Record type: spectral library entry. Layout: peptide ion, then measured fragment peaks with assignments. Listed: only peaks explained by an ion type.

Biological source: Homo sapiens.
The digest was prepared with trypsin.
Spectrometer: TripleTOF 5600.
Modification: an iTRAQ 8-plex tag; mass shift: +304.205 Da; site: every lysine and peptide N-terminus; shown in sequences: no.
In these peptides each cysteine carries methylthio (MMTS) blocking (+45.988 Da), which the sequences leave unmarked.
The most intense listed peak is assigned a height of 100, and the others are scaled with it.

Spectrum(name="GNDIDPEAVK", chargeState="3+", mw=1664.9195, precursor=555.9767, data=[
    (298.140, 14, "PEA internal"),
    (362.234, 16, "b1"),
    (451.317, 100, "y1"),
    (476.286, 13, "b2"),
    (550.386, 16, "y2"),
    (591.298, 34, "b3"),
    (621.431, 21, "y3"),
    (704.379, 16, "b4"),
    (819.424, 32, "b5"),
    (847.509, 14, "y5")
])
Confidence: good

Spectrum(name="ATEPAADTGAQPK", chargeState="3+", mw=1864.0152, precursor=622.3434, data=[
    (274.690, 18, "y2++"),
    (355.160, 23, "PAAD internal"),
    (376.252, 14, "b1"),
    (451.315, 33, "y1"),
    (548.370, 100, "y2"),
    (588.318, 24, "b3-H2O"),
    (606.336, 68, "b3"),
    (774.441, 8, "b5"),
    (845.456, 9, "b6")
])
Confidence: firm

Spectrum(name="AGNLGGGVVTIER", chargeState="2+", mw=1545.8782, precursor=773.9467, data=[
    (158.092, 2, "y1-NH3"),
    (175.119, 7, "y1"),
    (287.134, 2, "y2-NH3"),
    (304.157, 2, "y2"),
    (376.249, 6, "b1"),
    (400.217, 1, "y3-NH3"),
    (433.265, 7, "b2"),
    (547.310, 4, "b3"),
    (632.402, 2, "a4"),
    (660.399, 2, "b4"),
    (756.415, 1, "y7-NH3"),
    (765.444, 3, "precursor-NH3++"),
    (830.480, 3, "y8"),
    (1000.581, 2, "y10"),
    (1114.621, 4, "y11"),
    (1171.643, 4, "y12"),
    (1546.890, 100, "precursor")
])
Confidence: firm

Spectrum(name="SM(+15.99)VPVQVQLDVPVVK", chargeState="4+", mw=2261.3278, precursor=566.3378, data=[
    (325.190, 16, "PVQ internal"),
    (373.760, 11, "y4++"),
    (392.247, 10, "b1"),
    (451.317, 100, "y1"),
    (521.275, 8, "b2-H2O"),
    (539.278, 27, "b2"),
    (550.388, 54, "y2"),
    (638.347, 60, "b3"),
    (649.458, 13, "y3"),
    (746.511, 27, "y4"),
    (834.468, 11, "b5"),
    (862.525, 5, "y13++"),
    (962.540, 11, "b6")
])
Confidence: firm

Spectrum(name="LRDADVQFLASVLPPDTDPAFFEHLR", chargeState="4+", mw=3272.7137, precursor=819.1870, data=[
    (110.071, 18, "immonium H"),
    (141.102, 19, "PA-CO internal"),
    (169.098, 14, "PA internal"),
    (175.120, 21, "y1"),
    (185.091, 13, "PD-CO internal"),
    (213.089, 29, "PD internal"),
    (288.203, 13, "y2"),
    (418.293, 17, "b1"),
    (526.214, 79, "PPDTD internal"),
    (554.300, 14, "y4"),
    (701.371, 26, "y5"),
    (848.438, 28, "y6"),
    (875.490, 78, "b5"),
    (919.482, 13, "y7"),
    (974.556, 21, "b6"),
    (1016.533, 89, "y8"),
    (1102.617, 100, "b7"),
    (1131.581, 16, "y9"),
    (1232.595, 12, "y10"),
    (1249.691, 81, "b8"),
    (1347.648, 8, "y11"),
    (1362.780, 41, "b9"),
    (1433.794, 27, "b10"),
    (1444.690, 22, "y12"),
    (1502.828, 95, "b11-H2O"),
    (1541.738, 80, "y13"),
    (1601.886, 15, "b12-H2O")
])
Confidence: firm